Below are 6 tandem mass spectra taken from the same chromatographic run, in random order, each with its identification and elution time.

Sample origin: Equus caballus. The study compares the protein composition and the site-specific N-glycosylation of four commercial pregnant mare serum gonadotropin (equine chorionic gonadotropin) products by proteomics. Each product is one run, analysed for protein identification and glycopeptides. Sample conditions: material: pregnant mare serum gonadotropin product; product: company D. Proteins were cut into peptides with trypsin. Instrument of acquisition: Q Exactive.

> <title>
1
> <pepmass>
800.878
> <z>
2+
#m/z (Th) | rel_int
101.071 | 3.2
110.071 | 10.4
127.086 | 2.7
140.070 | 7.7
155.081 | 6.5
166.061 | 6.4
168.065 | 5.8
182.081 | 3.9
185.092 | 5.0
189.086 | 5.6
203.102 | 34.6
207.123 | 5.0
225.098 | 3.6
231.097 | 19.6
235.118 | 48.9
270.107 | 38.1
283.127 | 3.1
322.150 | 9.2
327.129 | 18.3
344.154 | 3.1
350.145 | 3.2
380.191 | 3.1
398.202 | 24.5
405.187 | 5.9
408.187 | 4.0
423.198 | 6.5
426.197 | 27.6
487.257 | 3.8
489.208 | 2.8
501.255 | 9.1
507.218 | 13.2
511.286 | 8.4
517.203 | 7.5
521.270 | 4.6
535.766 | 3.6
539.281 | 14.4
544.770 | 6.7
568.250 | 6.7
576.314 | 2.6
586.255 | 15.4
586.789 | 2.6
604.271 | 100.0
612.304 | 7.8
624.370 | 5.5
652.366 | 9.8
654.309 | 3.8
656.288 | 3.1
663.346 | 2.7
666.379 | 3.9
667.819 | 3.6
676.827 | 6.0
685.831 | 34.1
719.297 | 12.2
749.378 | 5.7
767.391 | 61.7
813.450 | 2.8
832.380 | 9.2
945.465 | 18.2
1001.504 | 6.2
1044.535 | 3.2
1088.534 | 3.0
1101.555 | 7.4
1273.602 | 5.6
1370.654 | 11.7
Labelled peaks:
604.27,y5
235.12,int PH
270.11,int PGD
203.10,a2
685.83,y13 2+
426.20,int PGDGV
231.10,b2
327.13,int PGDG
945.47,y8
586.26,y5-H2O
539.28,int PGDGVL
507.22,y4
719.30,y6
1370.65,y13
110.07,imm H
832.38,y7
322.15,int PHS
1101.56,y10
423.20,int PHST
155.08,int PG
676.83,y13-H2O 2+
189.09,int ST
1273.60,y12
207.12,int PH-CO
182.08,y1
225.10,int HS
350.15,int DPH
1044.54,y9
283.13,y2
656.29,b7
489.21,y4-H2O
127.09,int PG-CO
Possible identities:
1. TEPGDGVLLDPHSTY (confidence 99%)
Retention time: 74.8 min

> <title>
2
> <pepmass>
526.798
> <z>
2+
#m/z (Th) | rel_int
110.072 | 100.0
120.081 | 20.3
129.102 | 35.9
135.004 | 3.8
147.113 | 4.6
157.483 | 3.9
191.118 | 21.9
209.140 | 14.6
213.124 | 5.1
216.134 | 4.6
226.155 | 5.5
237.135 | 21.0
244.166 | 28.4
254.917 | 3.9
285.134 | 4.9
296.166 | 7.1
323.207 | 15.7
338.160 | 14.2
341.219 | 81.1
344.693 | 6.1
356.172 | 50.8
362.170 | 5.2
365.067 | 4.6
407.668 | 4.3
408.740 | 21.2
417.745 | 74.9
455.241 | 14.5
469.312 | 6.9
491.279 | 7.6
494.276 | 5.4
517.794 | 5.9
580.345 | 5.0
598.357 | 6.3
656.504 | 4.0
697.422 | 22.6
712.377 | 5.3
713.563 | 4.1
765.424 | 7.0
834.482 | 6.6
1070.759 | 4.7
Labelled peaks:
110.07,imm H
341.22,y3
417.75,y7 2+
356.17,b3
129.10,y1-H2O
244.17,y2
697.42,y6
191.12,a2
408.74,y7-H2O 2+
237.14,int HV
120.08,imm F
323.21,y3-H2O
209.14,int HV-CO
455.24,b4
338.16,b3-H2O
491.28,y8 2+
469.31,y4
834.48,y7
598.36,y5
517.79,prec-H2O 2+
226.16,y2-H2O
494.28,int HVEK
712.38,b6
580.35,y5-H2O
285.13,int FH
147.11,y1
Possible identities:
1. AFHVEKPPK (confidence 99%)
Retention time: 32.9 min

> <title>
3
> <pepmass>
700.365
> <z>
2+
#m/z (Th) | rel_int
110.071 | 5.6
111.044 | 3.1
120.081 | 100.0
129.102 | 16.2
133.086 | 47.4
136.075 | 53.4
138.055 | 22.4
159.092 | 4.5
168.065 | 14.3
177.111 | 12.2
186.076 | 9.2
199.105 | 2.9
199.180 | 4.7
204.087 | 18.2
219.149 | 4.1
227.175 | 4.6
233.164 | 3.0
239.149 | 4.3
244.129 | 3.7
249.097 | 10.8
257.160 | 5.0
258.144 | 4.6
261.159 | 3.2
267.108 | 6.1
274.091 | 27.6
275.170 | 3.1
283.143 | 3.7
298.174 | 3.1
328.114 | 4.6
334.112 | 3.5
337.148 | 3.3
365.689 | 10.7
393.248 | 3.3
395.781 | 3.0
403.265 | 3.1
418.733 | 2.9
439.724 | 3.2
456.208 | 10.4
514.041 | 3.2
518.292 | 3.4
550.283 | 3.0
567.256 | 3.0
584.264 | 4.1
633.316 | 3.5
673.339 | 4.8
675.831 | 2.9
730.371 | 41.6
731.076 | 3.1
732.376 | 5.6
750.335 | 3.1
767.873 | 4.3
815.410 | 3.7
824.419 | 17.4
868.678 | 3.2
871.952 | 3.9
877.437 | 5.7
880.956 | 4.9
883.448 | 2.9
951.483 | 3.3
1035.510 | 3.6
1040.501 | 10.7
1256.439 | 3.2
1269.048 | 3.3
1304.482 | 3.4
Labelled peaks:
120.08,imm F
136.08,imm Y
730.37,y6
129.10,y1-H2O
1040.50,y8
365.69,y6 2+
456.21,int PDDK
877.44,y7
257.16,y2-H2O
328.11,int PDD
258.14,y2-NH3
584.26,int PDDKQ
244.13,int DK
633.32,y5
518.29,y4
261.16,b2
403.27,y3
275.17,y2
233.16,a2
Possible identities:
1. LFVYFPDDKQK (confidence 99%)
Retention time: 95.9 min

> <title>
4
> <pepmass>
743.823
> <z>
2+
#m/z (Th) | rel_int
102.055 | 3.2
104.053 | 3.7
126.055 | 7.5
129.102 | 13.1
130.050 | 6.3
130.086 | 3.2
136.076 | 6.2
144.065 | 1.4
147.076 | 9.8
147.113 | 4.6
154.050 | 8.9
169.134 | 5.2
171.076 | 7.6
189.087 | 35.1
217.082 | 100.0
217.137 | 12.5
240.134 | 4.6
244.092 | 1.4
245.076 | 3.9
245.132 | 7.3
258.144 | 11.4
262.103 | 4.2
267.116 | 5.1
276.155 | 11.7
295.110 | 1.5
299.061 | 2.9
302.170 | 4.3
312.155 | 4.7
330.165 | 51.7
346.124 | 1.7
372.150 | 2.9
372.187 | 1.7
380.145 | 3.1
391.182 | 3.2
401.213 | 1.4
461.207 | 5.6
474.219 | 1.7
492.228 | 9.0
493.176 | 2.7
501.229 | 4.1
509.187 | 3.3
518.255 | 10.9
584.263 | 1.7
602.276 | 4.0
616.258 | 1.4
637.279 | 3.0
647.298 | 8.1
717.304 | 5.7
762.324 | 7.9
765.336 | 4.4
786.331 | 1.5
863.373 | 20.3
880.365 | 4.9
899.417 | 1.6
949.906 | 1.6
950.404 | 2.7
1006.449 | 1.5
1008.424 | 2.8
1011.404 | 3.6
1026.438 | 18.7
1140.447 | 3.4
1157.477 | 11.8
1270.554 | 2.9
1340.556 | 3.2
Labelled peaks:
217.08,b2
330.17,b3
189.09,a2
863.37,y7
1026.44,y8
217.14,int IM-CO
1157.48,y9
258.14,int EK
518.26,y4
147.08,y1
647.30,y5
762.32,y6
245.13,int IM
130.05,y1-NH3
136.08,imm Y
461.21,b4
267.12,int MY-CO
312.16,b3-H2O
240.13,int EK-H2O
302.17,a3
262.10,y2
501.23,y4-NH3
245.08,y2-NH3
104.05,imm M
1140.45,y9-NH3
509.19,int YTDE
1340.56,b11
102.06,imm E
380.15,int YTD
372.15,y3-H2O
1270.55,y10
1008.42,y8-H2O
474.22,int TDEK
372.19,int KQD
346.12,int TDE
295.11,int MY
244.09,y2-H2O
Possible identities:
1. SEIMYTDEKQDQ (confidence 99%)
Retention time: 43.2 min

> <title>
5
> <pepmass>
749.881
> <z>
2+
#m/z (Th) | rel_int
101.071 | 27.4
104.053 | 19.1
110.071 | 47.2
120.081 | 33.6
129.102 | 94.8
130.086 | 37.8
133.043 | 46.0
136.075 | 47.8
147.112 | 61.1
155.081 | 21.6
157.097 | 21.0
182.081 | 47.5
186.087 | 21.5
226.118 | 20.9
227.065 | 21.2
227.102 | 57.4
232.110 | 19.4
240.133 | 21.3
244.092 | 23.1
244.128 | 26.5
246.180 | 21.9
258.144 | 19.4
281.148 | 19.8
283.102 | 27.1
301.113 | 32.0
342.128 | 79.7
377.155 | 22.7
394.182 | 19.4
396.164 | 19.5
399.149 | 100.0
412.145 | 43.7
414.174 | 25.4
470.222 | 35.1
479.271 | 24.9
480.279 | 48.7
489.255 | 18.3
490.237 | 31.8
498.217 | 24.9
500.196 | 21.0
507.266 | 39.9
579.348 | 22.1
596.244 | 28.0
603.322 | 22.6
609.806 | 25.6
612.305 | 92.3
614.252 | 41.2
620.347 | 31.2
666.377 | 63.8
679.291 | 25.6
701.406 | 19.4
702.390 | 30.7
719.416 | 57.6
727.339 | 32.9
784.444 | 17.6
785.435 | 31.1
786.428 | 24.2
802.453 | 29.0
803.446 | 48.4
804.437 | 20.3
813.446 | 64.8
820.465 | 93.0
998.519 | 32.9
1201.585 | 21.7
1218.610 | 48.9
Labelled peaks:
399.15,int PEDG
820.47,b8
342.13,int PED
719.42,b7
1218.61,b12
803.45,b8-NH3
136.08,imm Y
182.08,y1
110.07,imm H
507.27,b5
490.24,b5-NH3
620.35,b6
702.39,b7-NH3
802.45,b8-H2O
101.07,a1
609.81,b12 2+
679.29,y6
479.27,a5
498.22,int PEDGV
377.16,b4-NH3
603.32,b6-NH3
1201.59,b12-NH3
186.09,b2
281.15,y2
394.18,b4
701.41,b7-H2O
489.26,b5-H2O
Possible identities:
1. QGAHIIVTPEDGVY (confidence 99%)
Retention time: 73.4 min

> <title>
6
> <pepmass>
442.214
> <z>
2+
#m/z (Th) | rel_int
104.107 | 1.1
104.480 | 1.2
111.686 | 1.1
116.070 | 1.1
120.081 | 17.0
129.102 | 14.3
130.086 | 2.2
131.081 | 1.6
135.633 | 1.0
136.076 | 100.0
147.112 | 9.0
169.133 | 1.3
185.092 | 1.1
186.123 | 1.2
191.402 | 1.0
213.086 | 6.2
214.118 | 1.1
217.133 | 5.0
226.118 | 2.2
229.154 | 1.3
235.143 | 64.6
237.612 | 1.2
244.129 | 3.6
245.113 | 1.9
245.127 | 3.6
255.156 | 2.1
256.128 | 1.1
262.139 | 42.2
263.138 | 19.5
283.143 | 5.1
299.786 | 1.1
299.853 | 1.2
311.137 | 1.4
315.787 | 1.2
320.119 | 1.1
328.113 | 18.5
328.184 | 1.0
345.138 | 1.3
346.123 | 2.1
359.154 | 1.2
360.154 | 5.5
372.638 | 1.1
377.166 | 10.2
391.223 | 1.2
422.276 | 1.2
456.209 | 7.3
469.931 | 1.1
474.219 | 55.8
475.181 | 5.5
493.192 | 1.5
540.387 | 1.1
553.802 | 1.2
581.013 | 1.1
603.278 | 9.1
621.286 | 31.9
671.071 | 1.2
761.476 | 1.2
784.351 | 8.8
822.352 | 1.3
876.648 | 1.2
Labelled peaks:
136.08,imm Y
235.14,a2
474.22,y4
262.14,y2
621.29,y5
263.14,b2
328.11,int PDD
120.08,imm F
129.10,y1-H2O
377.17,y3
603.28,y5-H2O
147.11,y1
784.35,y6
456.21,y4-H2O
213.09,int PD
475.18,int FPDD
360.15,int FPD
283.14,int YF-CO
244.13,y2-H2O
245.13,b2-H2O
130.09,y1-NH3
245.11,y2-NH3
311.14,int YF
359.15,y3-H2O
237.61,y4 2+
185.09,int PD-CO
Possible identities:
1. VYFPDDK (confidence 99%)
Retention time: 49.6 min